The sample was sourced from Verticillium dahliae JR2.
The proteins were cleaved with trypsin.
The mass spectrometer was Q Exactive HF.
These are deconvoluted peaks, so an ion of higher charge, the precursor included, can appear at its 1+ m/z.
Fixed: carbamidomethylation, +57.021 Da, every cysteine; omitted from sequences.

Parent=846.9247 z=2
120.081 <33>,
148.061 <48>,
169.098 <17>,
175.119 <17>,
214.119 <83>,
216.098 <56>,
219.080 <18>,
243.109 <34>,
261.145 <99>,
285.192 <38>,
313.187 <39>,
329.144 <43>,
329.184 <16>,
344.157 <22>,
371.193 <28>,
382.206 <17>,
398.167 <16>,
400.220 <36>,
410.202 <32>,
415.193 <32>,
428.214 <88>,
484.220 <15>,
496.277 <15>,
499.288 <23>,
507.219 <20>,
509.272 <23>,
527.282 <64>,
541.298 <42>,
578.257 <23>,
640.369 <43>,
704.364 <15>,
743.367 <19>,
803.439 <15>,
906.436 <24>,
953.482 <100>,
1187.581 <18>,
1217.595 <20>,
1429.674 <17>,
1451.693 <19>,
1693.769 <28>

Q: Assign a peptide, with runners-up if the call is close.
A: {"GGVVDVLYTNQASQLE": "confident, 99%"}

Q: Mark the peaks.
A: 148.061 [y1] | 214.119 [b3] | 216.098 [internal TN] | 243.109 [internal NQ] | 261.145 [y2] | 285.192 [a4] | 313.187 [b4] | 329.184 [internal SQL] | 344.157 [internal TNQ] | 371.193 [y3-H2O] | 400.220 [a5] | 410.202 [b5-H2O] | 415.193 [internal TNQA] | 428.214 [b5] | 499.288 [a6] | 507.219 [internal YTNQ] | 509.272 [b6-H2O] | 527.282 [b6] | 640.369 [b7]

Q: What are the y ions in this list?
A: y1 and y2.

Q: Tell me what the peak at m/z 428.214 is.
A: Peak m/z 428.214 -> b5: the first 5 residues (GGVVD), charge 1+.

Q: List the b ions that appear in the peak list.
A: b3, b4, b5, b6 and b7.

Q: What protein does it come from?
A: PCI domain-containing protein (BJF96_g430, A0A2J8CGU5), residues 408 to 423.